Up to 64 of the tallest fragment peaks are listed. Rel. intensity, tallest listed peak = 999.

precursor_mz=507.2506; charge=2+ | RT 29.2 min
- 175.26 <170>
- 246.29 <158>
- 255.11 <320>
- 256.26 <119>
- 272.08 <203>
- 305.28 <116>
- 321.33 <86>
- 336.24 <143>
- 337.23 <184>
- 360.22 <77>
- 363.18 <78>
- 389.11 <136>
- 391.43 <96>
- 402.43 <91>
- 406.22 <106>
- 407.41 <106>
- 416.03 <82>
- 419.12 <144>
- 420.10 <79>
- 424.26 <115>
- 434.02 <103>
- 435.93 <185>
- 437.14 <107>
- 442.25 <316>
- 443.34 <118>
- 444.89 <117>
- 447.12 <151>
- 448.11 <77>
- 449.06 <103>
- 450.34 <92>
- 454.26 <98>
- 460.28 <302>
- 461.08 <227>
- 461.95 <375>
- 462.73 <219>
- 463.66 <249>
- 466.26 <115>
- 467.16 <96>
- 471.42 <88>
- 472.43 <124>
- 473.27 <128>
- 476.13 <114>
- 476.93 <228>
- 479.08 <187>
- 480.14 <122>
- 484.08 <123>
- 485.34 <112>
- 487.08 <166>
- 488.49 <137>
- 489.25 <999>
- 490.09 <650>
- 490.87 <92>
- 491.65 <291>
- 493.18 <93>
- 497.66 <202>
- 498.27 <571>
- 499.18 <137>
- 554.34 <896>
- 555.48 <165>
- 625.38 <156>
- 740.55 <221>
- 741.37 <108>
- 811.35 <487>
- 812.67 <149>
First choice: TTADAPANPR
Confidence in the match: 99%
Mods: none | Molecular formula: C41H68N14O16 | Intensity explained: 32% | Bond coverage: 5 of 9 | From protein: Uncharacterized protein (MXAN_2426, Q1D9M7)
Peak assignments: 175.26: y1 or a2; 246.29: a3; 272.08: y2; 389.11: b4; 442.25: b5-H2O; 443.34: b5-H2O isotope; 460.28: b5; 498.27: precursor-H2O²⁺; 554.34: y5; 555.48: y5 isotope; 625.38: y6; 740.55: y7; 741.37: y7 isotope; 811.35: y8

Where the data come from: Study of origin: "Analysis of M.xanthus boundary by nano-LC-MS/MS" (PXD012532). The sample originates from Myxococcus xanthus DK 1622. Sample details: strain: DK1622; material: colony cells from interaction zone; medium: CTT agar (1.5%); pairing: wild type with wild type (non-boundary); genotype: wild type. The protease here was trypsin. Instrument: LTQ Orbitrap Velos (fragmentation by CID). Fragment tolerance: 0.5 m/z.